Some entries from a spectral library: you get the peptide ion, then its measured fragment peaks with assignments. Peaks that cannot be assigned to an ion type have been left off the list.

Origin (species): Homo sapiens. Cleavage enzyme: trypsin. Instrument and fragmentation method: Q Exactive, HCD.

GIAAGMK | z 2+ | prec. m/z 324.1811
104.0536 | 8% Imm-M
115.0874 | 3% AA-CO internal
129.1026 | 11% y1-H2O+
130.0870 | 8% y1-NH3+
143.0816 | 5% AA internal
143.1184 | 100% a2+
147.1130 | 13% y1+
171.1133 | 14% b2+
200.1037 | 15% AAG internal
278.1542 | 6% y2+
331.1436 | 3% AAGM internal
335.1743 | 13% y3+
406.2120 | 10% y4+
477.2502 | 48% y5+
Match probability: 0.99

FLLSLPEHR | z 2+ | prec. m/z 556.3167
110.0719 | 21% Imm-H
120.0811 | 100% Imm-F
173.1287 | 5% LS-CO internal
175.1189 | 13% y1+
201.1244 | 5% LS internal
233.1652 | 93% a2+
261.1602 | 54% b2+
312.1772 | 18% y2+
426.2380 | 5% y7++
461.2728 | 5% b4+
538.2723 | 51% y4+
651.3522 | 16% y5+
738.3911 | 50% y6+
851.4715 | 73% y7+
964.5469 | 6% y8+
Match probability: 0.99

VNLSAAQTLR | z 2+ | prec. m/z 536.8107
101.0715 | 5% Imm-Q
173.1292 | 7% LS-CO internal
175.1194 | 13% y1+
183.1129 | 4% LS-H2O internal
186.1243 | 9% a2+
187.1448 | 10% TL-CO internal
197.0927 | 19% b2-NH3+
200.1389 | 14% NL-CO internal
201.1241 | 4% LS internal
214.1192 | 96% b2+
215.1402 | 8% TL internal
228.1344 | 6% NL internal
327.2033 | 8% b3+
389.2503 | 6% y3+
517.3092 | 10% y4+
588.3487 | 26% y5+
659.3837 | 47% y6+
729.3967 | 4% y7-NH3+
746.4166 | 100% y7+
973.5502 | 13% y9+
Match probability: 0.99